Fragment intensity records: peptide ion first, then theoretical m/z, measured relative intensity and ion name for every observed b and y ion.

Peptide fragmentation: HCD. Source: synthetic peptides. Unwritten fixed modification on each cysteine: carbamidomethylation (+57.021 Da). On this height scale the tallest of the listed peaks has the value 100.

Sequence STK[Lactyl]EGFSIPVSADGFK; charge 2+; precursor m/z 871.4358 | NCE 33
147.113 9 y1
189.087 1 b2
294.181 3 y2
351.203 14 y3
389.203 11 b3
410.714 1 y8²⁺
466.230 10 y4
518.246 3 b4
537.267 8 y5
575.267 2 b5
624.299 24 y6
722.336 2 b6
723.367 3 y7
809.368 1 b7
820.420 100 y8
933.504 11 y9
1020.536 24 y10
1167.604 9 y11
1224.626 29 y12
1353.668 13 y13
1553.785 1 y14

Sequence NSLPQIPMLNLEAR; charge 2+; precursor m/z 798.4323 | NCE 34
175.119 6 y1
202.082 13 b2
246.156 6 y2
315.166 15 b3
375.199 1 y3
412.219 1 b4
472.255 3 y8²⁺
488.283 2 y4
528.797 1 y9²⁺
540.278 2 b5
602.326 3 y5
641.353 3 y11²⁺
653.362 1 b6
715.410 3 y6
741.411 4 y13²⁺
846.450 3 y7
943.503 100 y8
1056.587 15 y9
1184.646 5 y10
1281.698 57 y11
1394.782 1 y12

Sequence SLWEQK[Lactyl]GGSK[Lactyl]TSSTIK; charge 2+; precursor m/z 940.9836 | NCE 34
147.113 18 y1
201.123 11 b2
260.197 5 y2
361.245 6 y3
387.203 22 b3
448.277 11 y4
516.245 10 b4
535.309 22 y5
636.356 21 y6
644.304 7 b5
836.472 8 y7
844.420 5 b6
923.504 8 y8
980.526 22 y9
1037.547 100 y10
1237.663 43 y11
1365.722 16 y12
1494.765 16 y13
1680.844 5 y14

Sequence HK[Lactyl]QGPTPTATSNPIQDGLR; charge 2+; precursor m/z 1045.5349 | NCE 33
175.119 22 y1
338.182 100 b2
345.224 57 y3
460.251 9 y4
466.241 10 b3
523.262 12 b4
588.310 6 y5
685.357 3 y13²⁺
721.363 7 b6
798.447 24 y7
919.463 3 b8
990.500 5 b9
999.522 12 y9
1100.569 14 y10
1171.607 18 y11
1292.623 11 b12
1369.707 47 y13
1567.807 27 y15
1624.829 53 y16
1745.845 5 b16
1752.887 28 y17
1953.004 5 y18

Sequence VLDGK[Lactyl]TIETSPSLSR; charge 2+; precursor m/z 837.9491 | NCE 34
175.119 19 y1
213.160 12 b2
262.151 7 y2
328.187 8 b3
385.208 3 b4
559.320 27 y5
585.324 5 b5
646.352 23 y6
686.372 3 b6
747.400 39 y7
876.442 71 y8
989.526 55 y9
1090.574 100 y10
1290.690 18 y11
1347.711 19 y12
1462.738 29 y13

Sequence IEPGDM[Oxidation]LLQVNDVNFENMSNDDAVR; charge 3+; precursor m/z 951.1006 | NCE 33
175.119 73 y1
243.134 52 b2
274.187 10 y2
345.224 49 y3
397.208 10 b4
460.251 51 y4
575.278 100 y5

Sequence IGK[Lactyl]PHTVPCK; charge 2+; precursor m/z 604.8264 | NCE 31
147.113 52 y1
171.113 16 b2
303.174 5 b5²⁺
371.229 100 b3
404.196 27 y3
419.716 21 y7²⁺
451.758 3 b8²⁺
519.774 28 y8²⁺
531.774 17 b9²⁺
548.284 18 y9²⁺
604.312 5 y5
706.388 15 b6
805.457 26 b7

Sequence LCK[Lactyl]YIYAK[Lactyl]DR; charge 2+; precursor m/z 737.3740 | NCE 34
175.119 36 y1
290.146 7 y2
490.262 11 y3
561.299 32 y4
724.362 80 y5
837.446 68 y6
1000.510 100 y7
1200.626 64 y8

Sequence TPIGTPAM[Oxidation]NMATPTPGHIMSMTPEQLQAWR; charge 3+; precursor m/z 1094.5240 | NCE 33
175.119 19 y1
199.108 38 b2
312.192 21 b3
361.198 6 y2
369.213 40 b4
432.235 8 y3
470.261 36 b5
560.294 10 y4
673.378 9 y5
801.437 15 y6
846.398 10 b17²⁺
864.421 8 y14²⁺
902.940 3 b18²⁺
941.459 30 y16²⁺
991.982 5 y17²⁺
1027.532 100 y8
1030.470 3 b10
1040.509 22 y18²⁺
1091.033 11 y19²⁺
1101.507 3 b11
1126.551 9 y20²⁺
1128.580 42 y9
1192.071 4 y21²⁺
1202.554 9 b12
1249.093 5 y22²⁺
1259.620 27 y10
1322.611 5 y23²⁺
1346.652 59 y11
1406.656 22 y25²⁺
1477.693 94 y12
1485.690 7 y27²⁺
1590.759 35 y29²⁺
1590.777 35 y13
1784.857 4 y15
1881.910 18 y16

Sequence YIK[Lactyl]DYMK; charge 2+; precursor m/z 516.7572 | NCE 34
147.113 100 y1
277.155 16 b2
278.153 28 y2
441.217 44 y3
556.244 28 y4
592.298 9 b4
756.360 96 y5
869.444 16 y6

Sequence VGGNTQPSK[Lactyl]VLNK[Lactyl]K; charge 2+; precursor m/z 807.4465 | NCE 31
147.113 29 y1
157.097 34 b2
214.119 5 b3
328.162 14 b4
347.229 40 y2
429.209 31 b5
461.272 23 y3
529.316 17 y8²⁺
557.268 16 b6
574.356 18 y4
593.346 1 y9²⁺
654.321 4 b7
673.424 13 y5
873.540 20 y6
960.572 10 y7
1057.625 100 y8
1185.684 4 y9
1286.731 1 y10